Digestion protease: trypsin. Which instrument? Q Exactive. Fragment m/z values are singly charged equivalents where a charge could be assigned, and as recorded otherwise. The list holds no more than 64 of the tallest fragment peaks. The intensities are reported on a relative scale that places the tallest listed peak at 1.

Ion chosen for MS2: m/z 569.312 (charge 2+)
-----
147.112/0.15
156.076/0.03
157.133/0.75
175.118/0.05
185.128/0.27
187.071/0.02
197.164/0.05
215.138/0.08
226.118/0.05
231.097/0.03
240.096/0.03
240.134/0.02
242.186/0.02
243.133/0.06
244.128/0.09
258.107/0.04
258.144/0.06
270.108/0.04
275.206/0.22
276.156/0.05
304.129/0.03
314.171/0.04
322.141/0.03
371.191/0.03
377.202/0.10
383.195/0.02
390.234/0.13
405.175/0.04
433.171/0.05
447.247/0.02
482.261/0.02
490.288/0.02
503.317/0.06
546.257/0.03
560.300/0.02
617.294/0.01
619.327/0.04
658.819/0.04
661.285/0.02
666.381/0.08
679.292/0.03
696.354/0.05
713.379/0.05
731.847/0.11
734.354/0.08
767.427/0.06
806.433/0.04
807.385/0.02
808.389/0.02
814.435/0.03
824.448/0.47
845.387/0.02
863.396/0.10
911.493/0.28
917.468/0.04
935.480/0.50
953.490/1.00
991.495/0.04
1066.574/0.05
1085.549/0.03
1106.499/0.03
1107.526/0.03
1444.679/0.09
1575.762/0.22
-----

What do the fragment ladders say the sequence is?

Precursor (2+) at m/z 569.312: neutral mass 1136.609 Da.

y ions read from the C-terminal end; the starting point is water plus a proton (19.018):
y1 147.112: +128.094 = K
y2 275.206: +128.094 = K
y3 390.234: +115.028 = D
y4 503.317: +113.083 = L/I
y5 666.381: +163.064 = Y
y6 767.427: +101.046 = T
y7 824.448: +57.021 = G
y8 953.490: +129.042 = E
y9 1066.574: +113.084 = L/I
MH+ exceeds the last y ion by 71.04, corresponding to A

The b ladder begins at 1.007 (a proton) and is read from the N-terminus:
b2 185.128: +184.121 = a gap that could be A + L/I
b3 314.171: +129.043 = E
b4 371.191: +57.020 = G

Peptide: AIEGTYIDKK | calculated mass: 1136.608 Da. The steps do not tell L from I, so the letters chosen there are not shown by the ladders.

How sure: 99%
Peak labels:
y1 +K 147.112
y2 +K 275.206
y3 +D 390.234
y4 +I 503.317
y5 +Y 666.381
y6 +T 767.427
y7 +G 824.448
y8 +E 953.490
y9 +I 1066.574
b2 +AI 185.128
b3 +E 314.171
b4 +G 371.191
y7-18 806.433
y8-18 935.480
b6-18 617.294
a2 157.133
precursor-18(2+) 560.300
EG internal 187.071
IE-28 internal 215.138
IE internal 243.133
DK internal 244.128